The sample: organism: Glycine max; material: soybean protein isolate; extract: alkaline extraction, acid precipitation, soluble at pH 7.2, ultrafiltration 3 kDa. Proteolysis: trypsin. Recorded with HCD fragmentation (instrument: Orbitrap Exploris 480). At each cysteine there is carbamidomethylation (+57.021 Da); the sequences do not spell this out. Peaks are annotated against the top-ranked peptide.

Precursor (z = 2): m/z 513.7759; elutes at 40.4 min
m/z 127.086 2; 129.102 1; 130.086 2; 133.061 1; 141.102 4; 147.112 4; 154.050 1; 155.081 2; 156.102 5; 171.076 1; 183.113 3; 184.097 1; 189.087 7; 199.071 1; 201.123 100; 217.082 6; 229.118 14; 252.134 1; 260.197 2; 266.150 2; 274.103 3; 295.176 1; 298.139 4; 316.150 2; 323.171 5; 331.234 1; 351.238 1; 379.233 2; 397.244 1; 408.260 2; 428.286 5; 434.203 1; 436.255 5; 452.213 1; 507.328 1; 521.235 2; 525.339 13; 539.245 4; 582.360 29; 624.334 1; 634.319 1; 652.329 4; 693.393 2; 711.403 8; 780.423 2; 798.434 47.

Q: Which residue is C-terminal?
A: Lysine, symbol K.

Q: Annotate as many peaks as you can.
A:
147.11,y_1 +K
260.20,y_2 +I
331.23,y_3 +A
428.29,y_4 +P
525.34,y_5 +P
582.36,y_6 +G
711.40,y_7 +E
798.43,y_8 +S
229.12,b_2 +DI
316.15,b_3 +S
129.10,y_1-18
130.09,y_1-17
693.39,y_7-18
780.42,y_8-18
298.14,b_3-18
201.12,a_2
127.09,internal GP-28
155.08,internal GP
189.09,internal SE-28
199.07,internal SE-18
217.08,internal SE
252.13,internal GPP
266.15,internal PPA
274.10,internal SEG
323.17,internal GPPA
379.23,internal PPAI

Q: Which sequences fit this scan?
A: DISEGPPAIK
Estimated confidence: very high
Alternative assignments: none in contention

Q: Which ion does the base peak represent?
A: m/z 201.123 represents a_2, namely the first 2 residues (DI), charge 1+, minus CO.

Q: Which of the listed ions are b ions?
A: b2 and b3.

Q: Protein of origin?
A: Uncharacterized protein (LOC100798239, I1KYW3, Glycine max), residues 120 to 129.

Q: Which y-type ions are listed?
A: y1, y2, y3, y4, y5, y6, y7 and y8.